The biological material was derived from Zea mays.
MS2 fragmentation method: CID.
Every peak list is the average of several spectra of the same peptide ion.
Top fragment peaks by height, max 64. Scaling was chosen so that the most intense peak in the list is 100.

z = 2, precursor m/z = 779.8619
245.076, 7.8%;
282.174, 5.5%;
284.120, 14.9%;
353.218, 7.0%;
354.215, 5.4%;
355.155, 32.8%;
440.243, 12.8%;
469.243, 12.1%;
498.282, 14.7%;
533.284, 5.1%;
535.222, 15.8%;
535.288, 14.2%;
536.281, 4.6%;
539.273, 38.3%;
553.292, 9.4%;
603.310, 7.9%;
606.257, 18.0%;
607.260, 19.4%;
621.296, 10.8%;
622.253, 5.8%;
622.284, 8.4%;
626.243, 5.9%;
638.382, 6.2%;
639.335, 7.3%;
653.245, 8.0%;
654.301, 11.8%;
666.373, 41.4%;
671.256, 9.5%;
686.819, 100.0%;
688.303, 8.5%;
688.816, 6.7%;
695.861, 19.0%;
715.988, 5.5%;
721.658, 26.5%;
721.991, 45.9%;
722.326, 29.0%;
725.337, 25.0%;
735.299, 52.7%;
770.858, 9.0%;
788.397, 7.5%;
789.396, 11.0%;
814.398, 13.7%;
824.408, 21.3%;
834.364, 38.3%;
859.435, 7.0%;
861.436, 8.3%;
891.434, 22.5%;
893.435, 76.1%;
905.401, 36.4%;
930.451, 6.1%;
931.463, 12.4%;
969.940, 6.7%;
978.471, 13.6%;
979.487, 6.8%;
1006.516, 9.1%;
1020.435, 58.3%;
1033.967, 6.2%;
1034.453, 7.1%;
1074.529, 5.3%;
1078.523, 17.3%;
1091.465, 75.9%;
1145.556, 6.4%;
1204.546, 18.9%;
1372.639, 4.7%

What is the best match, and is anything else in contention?
ADPALADAVEAEC(cam)AR
Est. probability: 99%

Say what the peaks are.
282.174 [internal PAL], 284.120 [b3], 353.218 [internal PALA], 355.155 [b4], 535.222 [y4], 539.273 [b6], 606.257 [y5], 654.301 [b7], 686.819 [y13++], 725.337 [b8], 735.299 [y6], 824.408 [b9], 834.364 [y7], 905.401 [y8], 1020.435 [y9], 1091.465 [y10], 1204.546 [y11], 1372.639 [y13]